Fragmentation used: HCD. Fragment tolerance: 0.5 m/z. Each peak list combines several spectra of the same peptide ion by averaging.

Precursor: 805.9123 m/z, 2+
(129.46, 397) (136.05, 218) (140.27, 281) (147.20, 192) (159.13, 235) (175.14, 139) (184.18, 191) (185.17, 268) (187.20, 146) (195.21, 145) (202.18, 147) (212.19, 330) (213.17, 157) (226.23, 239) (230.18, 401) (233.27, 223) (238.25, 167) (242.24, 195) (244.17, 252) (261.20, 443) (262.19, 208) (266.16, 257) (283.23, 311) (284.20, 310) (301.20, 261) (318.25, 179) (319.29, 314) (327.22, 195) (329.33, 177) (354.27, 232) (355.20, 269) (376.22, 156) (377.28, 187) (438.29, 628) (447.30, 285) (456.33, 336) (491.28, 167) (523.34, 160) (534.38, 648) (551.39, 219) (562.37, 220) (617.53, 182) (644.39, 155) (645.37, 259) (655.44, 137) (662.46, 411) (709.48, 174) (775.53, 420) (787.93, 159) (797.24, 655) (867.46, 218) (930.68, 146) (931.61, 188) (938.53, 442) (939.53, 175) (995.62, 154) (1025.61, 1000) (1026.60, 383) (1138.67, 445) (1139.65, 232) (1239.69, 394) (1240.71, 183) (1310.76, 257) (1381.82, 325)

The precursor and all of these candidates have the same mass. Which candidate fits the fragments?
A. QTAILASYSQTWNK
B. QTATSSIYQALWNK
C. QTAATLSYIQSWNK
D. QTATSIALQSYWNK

C fits best. Per candidate, the matched b and y ions number 8 for A, 8 for B, 15 for C and 9 for D.

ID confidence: 99%
Marked peaks:
mz,ion
1025.61,y8
797.24,prec-18^2+
534.38,y4
1138.67,y9
261.20,y2
938.53,y7
775.53,y6
662.46,y5
230.18,b2
1239.69,y10
1026.60,y8 isotope
456.33,b5-17
212.19,b2-18
1381.82,y12
283.23,b3-18
447.30,y3
355.20,b4-17
301.20,b3
645.37,y5-17
1310.76,y11
244.17,y2-17
159.13,immonium W
1139.65,y9 isotope
354.27,b4-18
136.05,immonium Y
147.20,y1
931.61,b9-18
1240.71,y10 isotope
939.53,y7 isotope
644.39,y5-18
202.18,a2
655.44,b7-18